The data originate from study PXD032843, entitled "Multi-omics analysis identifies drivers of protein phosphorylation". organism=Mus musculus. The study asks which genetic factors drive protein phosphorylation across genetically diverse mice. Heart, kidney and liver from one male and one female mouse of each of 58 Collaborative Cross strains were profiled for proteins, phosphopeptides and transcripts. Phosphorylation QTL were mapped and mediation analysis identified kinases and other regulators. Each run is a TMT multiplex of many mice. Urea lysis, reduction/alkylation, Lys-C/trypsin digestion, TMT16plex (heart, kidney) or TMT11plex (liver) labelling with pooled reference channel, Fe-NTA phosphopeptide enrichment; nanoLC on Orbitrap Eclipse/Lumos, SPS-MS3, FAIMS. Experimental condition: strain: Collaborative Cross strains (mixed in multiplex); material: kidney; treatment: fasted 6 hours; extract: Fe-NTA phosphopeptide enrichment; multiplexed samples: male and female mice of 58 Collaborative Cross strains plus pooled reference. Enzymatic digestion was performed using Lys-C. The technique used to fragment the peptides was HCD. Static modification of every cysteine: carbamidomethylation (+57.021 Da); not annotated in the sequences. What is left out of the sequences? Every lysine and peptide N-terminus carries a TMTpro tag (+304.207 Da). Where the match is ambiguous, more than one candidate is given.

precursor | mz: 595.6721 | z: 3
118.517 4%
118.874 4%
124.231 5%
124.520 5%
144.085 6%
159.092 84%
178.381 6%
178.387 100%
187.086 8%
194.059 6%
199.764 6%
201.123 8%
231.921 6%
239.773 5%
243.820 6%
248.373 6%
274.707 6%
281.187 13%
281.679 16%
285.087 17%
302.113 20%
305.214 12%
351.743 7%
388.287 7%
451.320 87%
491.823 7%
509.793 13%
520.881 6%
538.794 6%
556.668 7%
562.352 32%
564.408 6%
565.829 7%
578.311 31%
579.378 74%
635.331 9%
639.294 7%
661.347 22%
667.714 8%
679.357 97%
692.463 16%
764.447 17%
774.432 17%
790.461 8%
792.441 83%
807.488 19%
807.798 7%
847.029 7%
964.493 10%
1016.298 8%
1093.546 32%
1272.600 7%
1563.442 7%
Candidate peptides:
  SADTLWDIQK - 0.98
PTMs: only the fixed ones; Monoisotopic mass: 1783.9965 Da; Mass error: -1.2 ppm; Bonds covered: 7 of 9; Taxon: Mus musculus; Observed mass: 1783.994 Da
Fragment annotation: imm(W) 159.09, y2-NH3 2+ 281.68, int. WD 302.11, whole tag 305.21, y1 451.32, y2-NH3 562.35, b3 578.31, y2 579.38, b4-H2O 661.35, b4 679.36, y3 692.46, a5 764.45, b5-H2O 774.43, y4-NH3 790.46, b5 792.44, y4 807.49, b7 1093.55